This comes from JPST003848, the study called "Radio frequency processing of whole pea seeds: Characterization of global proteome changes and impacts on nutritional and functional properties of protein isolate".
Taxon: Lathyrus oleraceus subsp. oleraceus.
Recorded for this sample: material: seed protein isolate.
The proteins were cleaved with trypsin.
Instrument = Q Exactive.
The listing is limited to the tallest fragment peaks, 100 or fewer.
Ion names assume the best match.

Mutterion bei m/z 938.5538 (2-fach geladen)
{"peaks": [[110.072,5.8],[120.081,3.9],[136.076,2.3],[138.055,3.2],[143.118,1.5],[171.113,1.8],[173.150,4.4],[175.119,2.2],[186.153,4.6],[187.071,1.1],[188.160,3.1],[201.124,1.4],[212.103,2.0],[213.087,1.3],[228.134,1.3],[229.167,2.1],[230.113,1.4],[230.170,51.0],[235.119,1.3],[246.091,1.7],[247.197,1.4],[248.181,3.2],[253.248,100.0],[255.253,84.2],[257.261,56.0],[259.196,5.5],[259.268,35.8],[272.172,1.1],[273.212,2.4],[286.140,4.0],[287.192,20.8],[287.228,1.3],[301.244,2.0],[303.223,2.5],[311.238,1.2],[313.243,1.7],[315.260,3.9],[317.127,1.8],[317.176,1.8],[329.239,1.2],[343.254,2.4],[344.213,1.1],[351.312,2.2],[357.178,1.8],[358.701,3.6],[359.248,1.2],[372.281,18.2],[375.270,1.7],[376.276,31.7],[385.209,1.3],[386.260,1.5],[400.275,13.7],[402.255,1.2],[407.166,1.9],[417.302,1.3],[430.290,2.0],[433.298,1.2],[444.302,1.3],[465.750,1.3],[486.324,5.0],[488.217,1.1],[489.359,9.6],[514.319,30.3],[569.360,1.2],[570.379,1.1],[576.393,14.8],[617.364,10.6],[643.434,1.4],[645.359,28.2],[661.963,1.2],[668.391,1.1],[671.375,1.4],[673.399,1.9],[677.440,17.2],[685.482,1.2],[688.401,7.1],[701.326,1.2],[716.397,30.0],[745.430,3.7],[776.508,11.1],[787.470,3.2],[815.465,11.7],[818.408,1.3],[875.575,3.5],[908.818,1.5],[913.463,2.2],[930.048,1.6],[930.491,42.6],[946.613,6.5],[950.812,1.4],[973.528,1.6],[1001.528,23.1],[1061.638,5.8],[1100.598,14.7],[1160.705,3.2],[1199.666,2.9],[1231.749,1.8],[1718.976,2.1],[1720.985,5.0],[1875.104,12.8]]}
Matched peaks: 376.276 = y1 +K[+229.1629], 489.359 = y2 +L, 576.393 = y3 +S, 677.440 = y4 +T, 776.508 = y5 +V, 875.575 = y6 +V, 946.613 = y7 +A, 1061.638 = y8 +D, 1160.705 = y9 +V, 1231.749 = y10 +A, 287.192 = b1 +[+229.1629]-G, 400.275 = b2 +I, 514.319 = b3 +N, 645.359 = b4 +M, 716.397 = b5 +A, 815.465 = b6 +V, 930.491 = b7 +D, 1001.528 = b8 +A, 1100.598 = b9 +V, 1199.666 = b10 +V, 359.248 = y1-NH3, 913.463 = b7-NH3, 259.196 = a1, 372.281 = a2, 486.324 = a3, 617.364 = a4, 688.401 = a5, 787.470 = a6, 973.528 = a8, 143.118 = internal AV-CO, 171.113 = internal AV, 187.071 = internal DA, 201.124 = internal VT, 228.134 = internal IN, 246.091 = internal NM, 286.140 = internal AVD, 317.127 = internal NMA, 357.178 = internal AVDA, 385.209 = internal VDAV, 230.170 = whole tag
Proposed peptide: [+229.1629]-GINMAVDAVVTSLK[+229.1629] [0.99]
Modified residues: a TMT 6/10/11-plex tag on the N-terminus and a TMT 6/10/11-plex tag on K14; Molecular formula: C77[13C]8H148N18[15N]2O24S; Monoisotopic mass: 1875.0905 Da; Matched intensity: 53%; Backbone bonds with an ion: 13 of 13; Residues the ladder does not order: none